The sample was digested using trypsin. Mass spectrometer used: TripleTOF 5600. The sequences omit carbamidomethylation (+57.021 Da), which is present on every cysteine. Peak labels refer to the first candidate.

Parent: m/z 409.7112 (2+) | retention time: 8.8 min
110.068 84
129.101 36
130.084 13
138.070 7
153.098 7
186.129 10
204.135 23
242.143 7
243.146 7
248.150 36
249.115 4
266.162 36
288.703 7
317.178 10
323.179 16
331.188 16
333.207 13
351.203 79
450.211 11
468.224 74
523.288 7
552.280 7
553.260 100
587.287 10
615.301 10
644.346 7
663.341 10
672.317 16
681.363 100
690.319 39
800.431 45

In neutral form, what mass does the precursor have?
817.408 Da [(m/z − 1.00728) × 2].

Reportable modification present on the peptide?
No modifications to list.

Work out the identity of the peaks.
204.135 y2
351.203 y3
553.260 y5
681.363 y6
266.162 b2
468.224 b4
672.317 b6
129.101 y1-H2O
130.084 y1-NH3
663.341 y6-H2O
248.150 b2-H2O
450.211 b4-H2O
110.068 immonium H

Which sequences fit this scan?
1. HKSDFGK (secure, 99%)

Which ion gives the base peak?
The ion observed at m/z 553.260 is y5. It represents the last 5 residues (SDFGK), charge 1+.

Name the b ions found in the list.
b2, b4 and b6.

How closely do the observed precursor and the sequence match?
The error is -0.5 ppm relative to the theoretical m/z of 409.7114.